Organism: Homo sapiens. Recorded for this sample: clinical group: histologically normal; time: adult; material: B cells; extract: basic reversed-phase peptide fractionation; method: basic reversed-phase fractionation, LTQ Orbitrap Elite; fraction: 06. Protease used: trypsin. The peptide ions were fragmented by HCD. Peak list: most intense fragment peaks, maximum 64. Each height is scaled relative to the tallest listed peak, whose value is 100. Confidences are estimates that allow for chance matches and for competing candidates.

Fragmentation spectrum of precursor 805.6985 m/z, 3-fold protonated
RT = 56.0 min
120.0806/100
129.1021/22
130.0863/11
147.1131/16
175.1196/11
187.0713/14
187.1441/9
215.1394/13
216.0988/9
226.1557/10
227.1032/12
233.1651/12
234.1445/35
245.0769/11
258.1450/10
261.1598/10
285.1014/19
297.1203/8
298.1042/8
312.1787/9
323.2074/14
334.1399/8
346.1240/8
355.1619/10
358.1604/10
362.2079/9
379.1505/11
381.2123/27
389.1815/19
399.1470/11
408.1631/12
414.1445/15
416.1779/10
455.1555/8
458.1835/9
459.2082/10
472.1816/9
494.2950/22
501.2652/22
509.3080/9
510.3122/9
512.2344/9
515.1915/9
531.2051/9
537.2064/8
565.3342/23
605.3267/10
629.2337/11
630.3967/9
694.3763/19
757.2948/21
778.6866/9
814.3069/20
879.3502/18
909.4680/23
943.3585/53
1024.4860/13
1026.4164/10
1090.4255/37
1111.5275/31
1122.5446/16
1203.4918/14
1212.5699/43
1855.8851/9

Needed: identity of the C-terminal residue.
Lysine, written K.

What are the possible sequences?
M(+15.99)HETNQGEFITSDSQEALFSK (99%)

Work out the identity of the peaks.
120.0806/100 imm. F
129.1021/22 y1-H2O
130.0863/11 y1-NH3
147.1131/16 y1
175.1196/11 ?
187.0713/14 GE internal
187.1441/9 IT-CO internal
215.1394/13 IT internal
216.0988/9 TN internal
226.1557/10 ?
227.1032/12 ?
233.1651/12 FI-CO internal
234.1445/35 y2
245.0769/11 ?
258.1450/10 ?
261.1598/10 FI internal
285.1014/19 b2
297.1203/8 ?
298.1042/8 ?
312.1787/9 ?
323.2074/14 ?
334.1399/8 GEF internal
346.1240/8 ?
355.1619/10 ?
358.1604/10 ?
362.2079/9 FIT internal
379.1505/11 b6++
381.2123/27 y3
389.1815/19 ?
399.1470/11 b7-NH3++
408.1631/12 ?
414.1445/15 b3
416.1779/10 SQEA internal
455.1555/8 ?
458.1835/9 ?
459.2082/10 ?
472.1816/9 b8++
494.2950/22 y4
501.2652/22 ?
509.3080/9 ?
510.3122/9 ?
512.2344/9 ?
515.1915/9 b4
531.2051/9 ?
537.2064/8 b9-NH3++
565.3342/23 y5
605.3267/10 ?
629.2337/11 b5
630.3967/9 ?
694.3763/19 y6
757.2948/21 b6
778.6866/9 ?
814.3069/20 b7
879.3502/18 ?
909.4680/23 y8
943.3585/53 b8
1024.4860/13 y9
1026.4164/10 ?
1090.4255/37 b9
1111.5275/31 y10
1122.5446/16 ?
1203.4918/14 ?
1212.5699/43 y11
1855.8851/9 ?

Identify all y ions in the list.
y1, y2, y3, y4, y5, y6, y8, y9, y10 and y11.

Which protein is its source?
Deubiquitinase MYSM1 (MYSM1, Q5VVJ2), residues 254 to 274.

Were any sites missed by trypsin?
No site was missed.

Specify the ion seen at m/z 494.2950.
m/z 494.2950 is y4: the last 4 residues (LFSK), charge 1+.